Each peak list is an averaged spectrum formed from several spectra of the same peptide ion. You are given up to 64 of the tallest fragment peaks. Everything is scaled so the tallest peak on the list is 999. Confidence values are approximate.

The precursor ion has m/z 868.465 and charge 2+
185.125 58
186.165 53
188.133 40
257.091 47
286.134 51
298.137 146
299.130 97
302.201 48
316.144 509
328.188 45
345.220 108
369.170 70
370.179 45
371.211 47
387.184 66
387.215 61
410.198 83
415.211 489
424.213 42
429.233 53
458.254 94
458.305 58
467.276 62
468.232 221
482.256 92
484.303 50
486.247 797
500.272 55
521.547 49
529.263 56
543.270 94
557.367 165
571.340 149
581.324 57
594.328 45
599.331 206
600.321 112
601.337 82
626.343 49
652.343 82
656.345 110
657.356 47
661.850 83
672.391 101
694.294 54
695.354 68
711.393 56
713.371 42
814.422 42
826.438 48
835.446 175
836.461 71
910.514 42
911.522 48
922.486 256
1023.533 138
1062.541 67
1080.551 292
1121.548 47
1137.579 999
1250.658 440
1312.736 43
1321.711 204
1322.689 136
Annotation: y3+ 345.220 | y4+ 458.305 | y5+ 557.367 | y6+ 672.391 | y7+ 835.446 | y8+ 922.486 | y9+ 1023.533 | y10+ 1080.551 | y11+ 1137.579 | y12+ 1250.658 | y13+ 1321.711 | b3+ 316.144 | b4+ 415.211 | b5+ 486.247 | b6+ 599.331 | b7+ 656.345 | b8+ 713.371 | b9+ 814.422 | y3-NH3+ 328.188 | y10-H2O+ 1062.541 | y13-H2O++ 652.343 | b3-H2O+ 298.137 | b5-H2O+ 468.232 | b6-H2O+ 581.324 | b8-H2O+ 695.354 | a4+ 387.215 | a5+ 458.254 | a6+ 571.340 | int(AL) 185.125 | b7+ isotope 657.356 | y7+ isotope 836.461
Candidate: DSIVALGGTSYDVLLGR
Estimated probability: 99%
PTMs: none | Molecular formula: C76H126N20O26 | Calculated mass: 1734.9152 Da | Intensity explained: 75% | Backbone bonds with an ion: 12 of 16

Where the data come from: Sample: Zea mays. How were the ions fragmented? By CID.